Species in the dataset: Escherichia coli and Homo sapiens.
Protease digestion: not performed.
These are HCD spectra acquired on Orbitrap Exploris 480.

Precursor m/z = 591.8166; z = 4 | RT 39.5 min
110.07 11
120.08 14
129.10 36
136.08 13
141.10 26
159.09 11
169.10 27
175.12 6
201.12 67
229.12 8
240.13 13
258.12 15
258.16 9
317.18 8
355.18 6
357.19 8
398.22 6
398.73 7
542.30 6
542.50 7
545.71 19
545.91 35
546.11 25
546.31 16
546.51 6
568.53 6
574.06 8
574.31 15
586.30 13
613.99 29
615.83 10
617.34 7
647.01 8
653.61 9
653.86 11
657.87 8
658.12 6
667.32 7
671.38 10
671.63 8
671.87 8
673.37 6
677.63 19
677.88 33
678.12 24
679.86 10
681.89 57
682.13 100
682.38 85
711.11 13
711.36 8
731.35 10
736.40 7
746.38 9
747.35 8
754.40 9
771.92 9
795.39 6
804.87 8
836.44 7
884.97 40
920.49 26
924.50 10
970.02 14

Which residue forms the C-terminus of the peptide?
The residue is serine (S).

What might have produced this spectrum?
APAWVAPEALQKKPEDTNRRS, probability 99%

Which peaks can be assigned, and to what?
y5^2 at 317.18; y10^2 at 615.83; y11^2 +Q at 679.86; y12^2 +L at 736.40; y13^2 +A at 771.92; y14^2 +E at 836.44; y15^2 +P at 884.97; y16^2 +A at 920.49; y16^3 at 613.99; y17^2 +V at 970.02; y17^3 at 647.01; b2 +AP at 169.10; b3 +A at 240.13; a2 at 141.10; internal PAW at 355.18; internal AWV at 357.19; immonium W at 159.09

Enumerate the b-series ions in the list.
b2 and b3.

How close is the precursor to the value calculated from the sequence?
The m/z calculates to 591.8159, so the error is +1.1 ppm.

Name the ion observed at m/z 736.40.
m/z 736.40 corresponds to y12^2, i.e. the last 12 residues (LQKKPEDTNRRS), charge 2+.